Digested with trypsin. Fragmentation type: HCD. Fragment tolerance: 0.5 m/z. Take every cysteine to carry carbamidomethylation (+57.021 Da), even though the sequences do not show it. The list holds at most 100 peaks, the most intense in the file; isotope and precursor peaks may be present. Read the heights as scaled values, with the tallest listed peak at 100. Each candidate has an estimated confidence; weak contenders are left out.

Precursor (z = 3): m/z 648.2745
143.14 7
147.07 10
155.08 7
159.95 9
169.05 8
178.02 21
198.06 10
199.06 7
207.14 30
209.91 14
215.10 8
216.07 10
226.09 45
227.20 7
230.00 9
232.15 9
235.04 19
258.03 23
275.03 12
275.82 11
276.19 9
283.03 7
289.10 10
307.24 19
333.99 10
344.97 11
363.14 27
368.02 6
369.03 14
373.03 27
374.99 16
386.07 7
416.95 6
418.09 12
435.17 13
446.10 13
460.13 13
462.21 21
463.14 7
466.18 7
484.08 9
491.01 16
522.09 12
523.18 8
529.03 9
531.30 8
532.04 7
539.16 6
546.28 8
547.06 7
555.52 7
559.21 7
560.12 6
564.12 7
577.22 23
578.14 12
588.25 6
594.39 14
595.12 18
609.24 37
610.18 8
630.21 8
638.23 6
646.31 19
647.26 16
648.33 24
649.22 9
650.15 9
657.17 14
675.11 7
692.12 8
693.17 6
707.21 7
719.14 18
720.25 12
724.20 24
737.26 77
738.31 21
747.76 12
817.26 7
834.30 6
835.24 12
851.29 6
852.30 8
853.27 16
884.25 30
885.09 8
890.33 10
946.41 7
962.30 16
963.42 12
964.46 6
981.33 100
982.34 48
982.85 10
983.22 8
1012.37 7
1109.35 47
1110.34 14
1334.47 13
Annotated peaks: {"147.07": "y1 +K", "435.17": "y3 +QC", "522.09": "y4 +S", "609.24": "y5 +S", "724.20": "y6 +D", "884.25": "y7 +C", "981.33": "y8 +P", "491.01": "y8 2+", "1109.35": "y9 +Q", "363.14": "b3 +KYA", "462.21": "b4 +V", "577.22": "b5 +D", "737.26": "b6 +C", "369.03": "b6 2+", "834.30": "b7 +P", "962.30": "b8 +Q", "1334.47": "b11 +PCD", "707.21": "y6-NH3", "546.28": "y9-H2O 2+", "275.03": "b2-NH3", "559.21": "b5-H2O", "289.10": "y2-H2O or b5 2+", "418.09": "y3-NH3 or b7 2+", "463.14": "b4 13C", "738.31": "b6 13C", "885.09": "y7 13C", "963.42": "b8 13C", "982.34": "y8 13C", "1110.34": "y9 13C"}
Proposed peptides:
1) KYAVDCPQPCDSSQCK: high, 99%
Calculated monoisotopic mass: 1941.8019 Da
Precursor error: -0.1 ppm
Cleavages seen: 12 of 15
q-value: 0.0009
Neutral mass: 1941.802 Da
Cleavage: one end was not made by the enzyme
Stretches of unproven order: K1-A3, Q14-C15